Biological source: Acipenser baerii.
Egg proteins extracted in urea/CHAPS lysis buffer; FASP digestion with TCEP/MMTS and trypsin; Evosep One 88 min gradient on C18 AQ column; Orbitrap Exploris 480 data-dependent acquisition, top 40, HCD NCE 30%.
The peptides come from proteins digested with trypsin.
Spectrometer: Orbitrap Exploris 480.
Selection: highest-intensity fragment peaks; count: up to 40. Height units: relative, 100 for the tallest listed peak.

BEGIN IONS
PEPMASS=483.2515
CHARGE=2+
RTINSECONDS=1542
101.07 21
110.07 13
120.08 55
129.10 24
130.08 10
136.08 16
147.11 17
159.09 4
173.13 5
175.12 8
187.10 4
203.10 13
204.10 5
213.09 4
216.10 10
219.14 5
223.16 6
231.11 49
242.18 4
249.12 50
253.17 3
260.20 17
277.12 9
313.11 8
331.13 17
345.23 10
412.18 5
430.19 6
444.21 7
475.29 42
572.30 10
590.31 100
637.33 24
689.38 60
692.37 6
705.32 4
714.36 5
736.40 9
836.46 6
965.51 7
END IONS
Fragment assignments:
Imm-Q 101.07
Imm-F 120.08
y1 147.11
int. SQ 216.10
a2 249.12
y2 260.20
b2 277.12
int. VDSQ 430.19
int. DSQL 444.21
y4 475.29
y5-H2O 572.30
y5 590.31
y6 689.38
y7 836.46
Best candidate: EFVDSQLK
Posterior probability: 0.99
Other contenders: n/a
Calculated mass: 964.4866 Da
Error: +2.0 ppm
Matched intensity: 60%
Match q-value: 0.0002
Precursor neutral mass: 964.488 Da
Order not shown by the fragments: S5-Q6